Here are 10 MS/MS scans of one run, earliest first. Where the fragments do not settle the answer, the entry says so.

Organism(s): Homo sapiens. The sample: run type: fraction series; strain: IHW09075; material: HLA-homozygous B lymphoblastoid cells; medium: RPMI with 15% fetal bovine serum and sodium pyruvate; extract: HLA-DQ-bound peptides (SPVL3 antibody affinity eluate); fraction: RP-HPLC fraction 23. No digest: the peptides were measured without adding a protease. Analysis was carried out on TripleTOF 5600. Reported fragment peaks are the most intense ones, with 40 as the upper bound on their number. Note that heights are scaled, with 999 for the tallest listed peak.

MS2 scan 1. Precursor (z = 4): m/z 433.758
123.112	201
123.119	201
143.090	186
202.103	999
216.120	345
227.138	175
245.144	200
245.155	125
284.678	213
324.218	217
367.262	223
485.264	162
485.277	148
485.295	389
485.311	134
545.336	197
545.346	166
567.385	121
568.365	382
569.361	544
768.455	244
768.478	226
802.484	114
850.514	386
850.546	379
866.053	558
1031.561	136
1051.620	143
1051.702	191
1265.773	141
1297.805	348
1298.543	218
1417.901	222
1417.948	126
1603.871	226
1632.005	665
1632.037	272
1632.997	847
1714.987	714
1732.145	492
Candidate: KFGERALKAWSVARL
Confidence: possible, 55%
Other contenders: none
Interpreted peaks: 545.336: y5 | 1603.871: y14 | 802.484: b7

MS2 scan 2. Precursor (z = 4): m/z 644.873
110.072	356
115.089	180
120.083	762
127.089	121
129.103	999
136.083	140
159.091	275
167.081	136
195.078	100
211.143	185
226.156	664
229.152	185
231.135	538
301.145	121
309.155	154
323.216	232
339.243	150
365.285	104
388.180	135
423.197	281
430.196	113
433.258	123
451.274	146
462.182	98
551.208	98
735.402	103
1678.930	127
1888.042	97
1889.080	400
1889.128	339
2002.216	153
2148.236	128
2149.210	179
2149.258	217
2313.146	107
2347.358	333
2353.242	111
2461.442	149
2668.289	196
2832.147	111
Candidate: unidentified

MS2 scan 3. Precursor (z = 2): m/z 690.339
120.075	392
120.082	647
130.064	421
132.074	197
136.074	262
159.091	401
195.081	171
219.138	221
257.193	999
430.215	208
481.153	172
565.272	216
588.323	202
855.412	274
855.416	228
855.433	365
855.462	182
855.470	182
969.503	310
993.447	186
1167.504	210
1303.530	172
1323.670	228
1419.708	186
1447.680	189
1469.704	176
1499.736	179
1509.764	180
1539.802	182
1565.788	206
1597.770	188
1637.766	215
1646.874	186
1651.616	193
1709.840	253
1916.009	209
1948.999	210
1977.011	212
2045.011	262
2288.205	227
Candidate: no reliable match

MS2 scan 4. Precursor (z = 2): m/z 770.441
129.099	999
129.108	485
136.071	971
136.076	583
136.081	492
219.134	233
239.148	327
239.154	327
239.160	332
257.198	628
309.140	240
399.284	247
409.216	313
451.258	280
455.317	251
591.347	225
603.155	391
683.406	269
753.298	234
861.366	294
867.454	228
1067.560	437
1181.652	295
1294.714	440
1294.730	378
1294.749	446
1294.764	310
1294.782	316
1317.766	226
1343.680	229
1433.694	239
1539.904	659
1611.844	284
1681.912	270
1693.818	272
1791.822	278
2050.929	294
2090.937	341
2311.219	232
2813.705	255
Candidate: VKNFVASHIANILN
Confidence: possible, 60%
Other contenders: none
Interpreted peaks: 1067.560: b10 | 1181.652: b11 | 591.347: b11++ | 1294.730: b12 | 1294.714: y12-H2O

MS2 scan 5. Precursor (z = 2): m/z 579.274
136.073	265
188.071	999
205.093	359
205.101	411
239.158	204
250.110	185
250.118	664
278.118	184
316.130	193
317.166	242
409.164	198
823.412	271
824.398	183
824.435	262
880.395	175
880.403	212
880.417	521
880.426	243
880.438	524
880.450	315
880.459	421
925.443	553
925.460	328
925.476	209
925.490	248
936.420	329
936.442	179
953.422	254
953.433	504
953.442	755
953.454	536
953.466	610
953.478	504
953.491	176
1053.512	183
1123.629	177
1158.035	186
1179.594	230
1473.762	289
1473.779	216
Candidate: no confident match

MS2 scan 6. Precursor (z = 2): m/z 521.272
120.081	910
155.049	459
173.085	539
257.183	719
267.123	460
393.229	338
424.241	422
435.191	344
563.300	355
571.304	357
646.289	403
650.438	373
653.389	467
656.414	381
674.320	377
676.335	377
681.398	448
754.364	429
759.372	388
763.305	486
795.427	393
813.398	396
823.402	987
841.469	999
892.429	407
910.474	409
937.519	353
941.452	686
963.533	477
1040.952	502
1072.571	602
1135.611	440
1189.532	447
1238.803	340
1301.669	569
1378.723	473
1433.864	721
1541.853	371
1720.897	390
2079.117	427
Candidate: not identified

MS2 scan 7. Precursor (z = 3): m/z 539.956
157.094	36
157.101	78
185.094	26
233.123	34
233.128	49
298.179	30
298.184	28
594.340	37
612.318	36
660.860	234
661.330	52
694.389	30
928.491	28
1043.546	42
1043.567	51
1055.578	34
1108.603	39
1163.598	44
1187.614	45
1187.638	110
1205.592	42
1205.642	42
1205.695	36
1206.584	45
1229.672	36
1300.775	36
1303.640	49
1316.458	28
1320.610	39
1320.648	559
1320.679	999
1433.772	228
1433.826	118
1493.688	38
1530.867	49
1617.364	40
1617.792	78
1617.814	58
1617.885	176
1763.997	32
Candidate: unassigned

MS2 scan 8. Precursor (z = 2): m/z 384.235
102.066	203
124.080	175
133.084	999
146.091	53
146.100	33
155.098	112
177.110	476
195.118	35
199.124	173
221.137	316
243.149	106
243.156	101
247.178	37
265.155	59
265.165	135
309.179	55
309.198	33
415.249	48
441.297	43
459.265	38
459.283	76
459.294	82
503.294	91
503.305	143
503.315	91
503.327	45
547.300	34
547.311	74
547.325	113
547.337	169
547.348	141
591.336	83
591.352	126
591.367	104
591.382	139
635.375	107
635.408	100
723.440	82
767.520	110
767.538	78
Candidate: unknown

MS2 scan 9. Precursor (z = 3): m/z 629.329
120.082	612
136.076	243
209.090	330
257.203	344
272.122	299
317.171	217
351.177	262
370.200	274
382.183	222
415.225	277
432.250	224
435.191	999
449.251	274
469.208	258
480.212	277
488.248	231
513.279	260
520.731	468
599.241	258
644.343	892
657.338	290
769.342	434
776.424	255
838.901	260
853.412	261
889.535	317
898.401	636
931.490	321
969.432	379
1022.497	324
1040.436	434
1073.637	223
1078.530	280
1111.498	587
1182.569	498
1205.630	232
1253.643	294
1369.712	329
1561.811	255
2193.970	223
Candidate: unknown

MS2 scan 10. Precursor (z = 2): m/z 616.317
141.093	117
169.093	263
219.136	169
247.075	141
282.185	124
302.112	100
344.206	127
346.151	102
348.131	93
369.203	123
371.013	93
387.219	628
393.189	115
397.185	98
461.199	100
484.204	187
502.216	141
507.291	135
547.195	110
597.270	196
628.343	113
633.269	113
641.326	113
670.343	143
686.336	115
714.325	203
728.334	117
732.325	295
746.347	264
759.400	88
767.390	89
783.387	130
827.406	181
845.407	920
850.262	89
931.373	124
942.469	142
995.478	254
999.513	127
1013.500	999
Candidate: unassigned